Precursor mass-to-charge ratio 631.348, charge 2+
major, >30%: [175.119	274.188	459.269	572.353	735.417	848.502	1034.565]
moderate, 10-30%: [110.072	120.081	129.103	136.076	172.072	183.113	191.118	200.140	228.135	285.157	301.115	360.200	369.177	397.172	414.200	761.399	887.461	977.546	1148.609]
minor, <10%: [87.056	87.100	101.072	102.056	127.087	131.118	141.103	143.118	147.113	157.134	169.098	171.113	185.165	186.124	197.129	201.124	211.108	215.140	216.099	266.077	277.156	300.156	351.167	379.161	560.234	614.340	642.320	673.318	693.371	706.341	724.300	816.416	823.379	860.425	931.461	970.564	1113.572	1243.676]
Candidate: INGELYIVANR
Confidence in the match: secure
Other candidates: none in contention
PTMs: none
Chemical formula: C56H92N16O17
Matched intensity: 62%
Cleavages seen: 9 of 10
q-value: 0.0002
From protein: Ribosomal RNA large subunit methyltransferase G (rlmG, A0A144FWY2)
Residues: 332-342
Organism: Enterobacter cloacae
Neutral mass: 1260.681 Da
Fragment matches: y6 at 735.417, y9 at 1034.565, y7 at 848.502, y5 at 572.353, y4 at 459.269, y1 at 175.119, y10 at 1148.609, b2 at 228.135, imm(Y) at 136.076, y3 at 360.200, b4-NH3 at 397.172, b4 at 414.200, int. NGE at 301.115, y8 at 977.546, a2 at 200.140, b3 at 285.157, int. NG at 172.072, b2-NH3 at 211.108, imm(E) at 102.056, b6-NH3 at 673.318, int. LY at 277.156, imm(N) at 87.056, int. VA-CO at 143.118, int. GEL at 300.156, int. VA at 171.113

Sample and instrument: In terms of species, the sample is from Enterobacter cloacae. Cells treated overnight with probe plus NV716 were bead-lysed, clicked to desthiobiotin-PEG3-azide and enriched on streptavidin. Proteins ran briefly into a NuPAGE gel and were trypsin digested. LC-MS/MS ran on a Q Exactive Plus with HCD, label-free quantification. Conditions of this sample: strain: ATCC 23355; material: cell lysate; extract: streptavidin enrichment of click-labelled proteins. The peptides result from digestion with trypsin. Instrument: Q Exactive Plus. The peak lists were processed by MaxQuant, which moves fragments of known charge to their 1+ m/z.